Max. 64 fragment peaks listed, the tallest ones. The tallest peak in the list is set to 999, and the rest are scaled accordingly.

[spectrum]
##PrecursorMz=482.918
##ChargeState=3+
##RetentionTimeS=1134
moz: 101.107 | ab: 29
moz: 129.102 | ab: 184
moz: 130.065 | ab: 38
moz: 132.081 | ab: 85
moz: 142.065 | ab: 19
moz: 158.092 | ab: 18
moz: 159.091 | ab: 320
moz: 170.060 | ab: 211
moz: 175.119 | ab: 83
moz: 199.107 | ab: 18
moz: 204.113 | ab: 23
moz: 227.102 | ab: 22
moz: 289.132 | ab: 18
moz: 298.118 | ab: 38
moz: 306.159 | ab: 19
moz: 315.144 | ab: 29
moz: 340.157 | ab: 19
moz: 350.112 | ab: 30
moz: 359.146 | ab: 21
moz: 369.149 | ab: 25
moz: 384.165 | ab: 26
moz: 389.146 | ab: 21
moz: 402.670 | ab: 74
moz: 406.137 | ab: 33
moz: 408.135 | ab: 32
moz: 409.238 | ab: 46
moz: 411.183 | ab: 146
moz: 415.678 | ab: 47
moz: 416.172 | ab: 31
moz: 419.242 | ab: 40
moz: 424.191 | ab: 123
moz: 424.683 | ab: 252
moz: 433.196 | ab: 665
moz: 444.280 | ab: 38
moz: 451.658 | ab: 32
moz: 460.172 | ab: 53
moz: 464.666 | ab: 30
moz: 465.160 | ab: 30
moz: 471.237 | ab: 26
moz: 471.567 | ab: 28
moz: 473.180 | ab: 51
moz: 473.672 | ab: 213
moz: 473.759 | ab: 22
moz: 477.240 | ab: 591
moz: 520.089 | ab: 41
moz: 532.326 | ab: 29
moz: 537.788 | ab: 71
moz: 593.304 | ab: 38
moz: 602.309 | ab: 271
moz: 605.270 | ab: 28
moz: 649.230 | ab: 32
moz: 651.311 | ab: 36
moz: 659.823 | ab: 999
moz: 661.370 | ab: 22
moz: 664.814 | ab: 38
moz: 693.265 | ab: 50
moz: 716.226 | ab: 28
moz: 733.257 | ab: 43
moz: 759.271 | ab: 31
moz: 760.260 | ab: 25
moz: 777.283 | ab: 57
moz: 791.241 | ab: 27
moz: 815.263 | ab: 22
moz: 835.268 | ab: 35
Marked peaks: 175.119: y1 | 306.159: y2 | 419.242: y3 | 532.326: y4 | 661.370: y5 | 409.238: y6^2+ | 473.759: y7^2+ | 537.788: y8^2+ | 602.309: y9^2+ | 659.823: y10^2+ | 158.092: y1-17 | 289.132: y2-17 | 593.304: y9-18^2+ | 651.311: y10-17^2+ | 227.102: b2-17 | 101.107: a1 | 477.240: parent-17^3+
Proposed sequence: KDEQEREILMR [near certain, 99%]
Bond coverage: 10 of 10
Source protein: Transcription initiation factor TFIID subunit 4 (TAF4, O00268)
Measured neutral mass: 1445.732 Da
Order not shown by the fragments: none

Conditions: Species sampled: Homo sapiens. Experimental condition: strain: HEK293T; material: cells. Proteins were cut into peptides with trypsin. MS/MS fragmentation: HCD.